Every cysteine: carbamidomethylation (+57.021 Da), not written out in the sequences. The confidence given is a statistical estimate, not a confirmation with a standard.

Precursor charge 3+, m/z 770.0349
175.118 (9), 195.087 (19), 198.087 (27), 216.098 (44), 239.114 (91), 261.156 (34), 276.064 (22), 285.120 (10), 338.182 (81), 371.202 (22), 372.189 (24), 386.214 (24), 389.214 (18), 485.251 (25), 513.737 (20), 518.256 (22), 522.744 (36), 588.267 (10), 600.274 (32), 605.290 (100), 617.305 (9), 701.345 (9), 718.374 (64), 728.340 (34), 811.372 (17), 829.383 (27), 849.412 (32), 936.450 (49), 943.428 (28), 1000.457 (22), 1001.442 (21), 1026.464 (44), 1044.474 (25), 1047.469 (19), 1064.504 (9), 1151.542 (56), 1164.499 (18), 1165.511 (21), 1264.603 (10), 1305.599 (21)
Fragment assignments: [(261.156, "y2"), (389.214, "y3"), (518.256, "y4"), (605.290, "y5"), (718.374, "y6"), (849.412, "y7"), (936.450, "y8"), (1064.504, "y9"), (1151.542, "y10"), (239.114, "b2"), (338.182, "b3"), (485.251, "b4"), (600.274, "b5"), (728.340, "b6"), (829.383, "b7"), (943.428, "b8"), (1044.474, "b9"), (522.744, "b9²⁺"), (371.202, "y3-H2O"), (372.189, "y3-NH3"), (588.267, "y5-NH3"), (701.345, "y6-NH3"), (1047.469, "y9-NH3"), (811.372, "b7-H2O"), (1026.464, "b9-H2O"), (513.737, "b9-H2O²⁺"), (198.087, "int(TN-H2O)"), (216.098, "int(TN)")]
Candidate: THVFDQTNTLSQSMISEQNK, 99%
Molecular formula: C96H154N28O36S
Matched intensity: 83%
Bonds covered: 17 of 19
Measured neutral mass: 2307.083 Da

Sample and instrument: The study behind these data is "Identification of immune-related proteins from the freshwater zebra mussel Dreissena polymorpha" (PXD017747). The sample derives from Dreissena polymorpha. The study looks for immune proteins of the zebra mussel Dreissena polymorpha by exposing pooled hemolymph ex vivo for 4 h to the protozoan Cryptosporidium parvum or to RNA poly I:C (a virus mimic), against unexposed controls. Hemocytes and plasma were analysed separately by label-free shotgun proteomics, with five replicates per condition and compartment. Enzyme: trypsin. Instrument for these spectra: Q Exactive HF.